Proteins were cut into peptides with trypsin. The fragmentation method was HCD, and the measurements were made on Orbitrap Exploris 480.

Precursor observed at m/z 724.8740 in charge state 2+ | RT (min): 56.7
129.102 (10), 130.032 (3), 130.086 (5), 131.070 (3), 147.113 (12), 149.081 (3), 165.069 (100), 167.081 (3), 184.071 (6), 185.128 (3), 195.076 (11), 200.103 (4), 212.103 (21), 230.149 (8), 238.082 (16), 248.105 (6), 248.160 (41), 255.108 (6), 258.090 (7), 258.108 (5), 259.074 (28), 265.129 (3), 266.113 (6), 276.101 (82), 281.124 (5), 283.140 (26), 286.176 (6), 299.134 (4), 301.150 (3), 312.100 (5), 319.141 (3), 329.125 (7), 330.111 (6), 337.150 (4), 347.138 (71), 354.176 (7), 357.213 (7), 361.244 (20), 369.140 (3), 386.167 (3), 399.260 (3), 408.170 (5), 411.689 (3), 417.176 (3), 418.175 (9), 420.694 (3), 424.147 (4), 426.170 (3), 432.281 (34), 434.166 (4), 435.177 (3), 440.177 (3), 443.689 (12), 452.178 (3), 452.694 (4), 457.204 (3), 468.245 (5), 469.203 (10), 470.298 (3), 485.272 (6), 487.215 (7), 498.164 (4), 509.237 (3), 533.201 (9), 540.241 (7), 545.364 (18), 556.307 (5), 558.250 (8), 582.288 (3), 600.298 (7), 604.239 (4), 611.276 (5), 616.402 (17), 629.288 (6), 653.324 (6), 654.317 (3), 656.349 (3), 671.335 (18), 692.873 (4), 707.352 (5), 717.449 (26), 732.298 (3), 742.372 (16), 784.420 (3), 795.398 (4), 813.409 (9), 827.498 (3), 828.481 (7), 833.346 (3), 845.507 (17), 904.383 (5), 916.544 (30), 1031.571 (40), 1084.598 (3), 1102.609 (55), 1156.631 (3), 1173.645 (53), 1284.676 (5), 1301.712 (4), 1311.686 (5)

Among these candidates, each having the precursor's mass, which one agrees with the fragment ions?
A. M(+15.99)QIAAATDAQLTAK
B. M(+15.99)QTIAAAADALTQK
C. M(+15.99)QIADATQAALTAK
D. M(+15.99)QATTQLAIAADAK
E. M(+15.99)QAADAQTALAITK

Chosen: E (M(+15.99)QAADAQTALAITK).

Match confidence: firm
Matched peaks: 276.101 b2 | 347.138 b3 | 1102.609 y11 | 1173.645 y12 | 248.160 y2 | 1031.571 y10 | 432.281 y4 | 916.544 y9 | 259.074 b2-NH3 | 717.449 y7 | 283.140 b3-CH4SO | 212.103 b2-CH4SO | 361.244 y3 | 545.364 y5 | 845.507 y8 | 616.402 y6 | 147.113 y1 | 129.102 y1-H2O | 469.203 b5-CH4SO | 533.201 b5 | 418.175 b4 | 230.149 y2-H2O | 828.481 y8-NH3 | 357.213 int TALA | 540.241 b6-CH4SO | 258.090 b2-H2O | 329.125 b3-H2O | 354.176 b4-CH4SO | 286.176 int TAL | 248.105 a2 | 330.111 b3-NH3 | 258.108 int AAD | 130.086 y1-NH3 | 904.383 b9 | 1284.676 y13-NH3 | 200.103 int QA | 692.873 parent-CH4SO++ | 1301.712 y13 | 604.239 b6 | 185.128 int AL | 301.150 int AQT | 1084.598 y11-H2O | 827.498 y8-H2O | 833.346 b8 | 386.167 int QAAD | 319.141 a3 | 399.260 int LAIT | 732.298 b7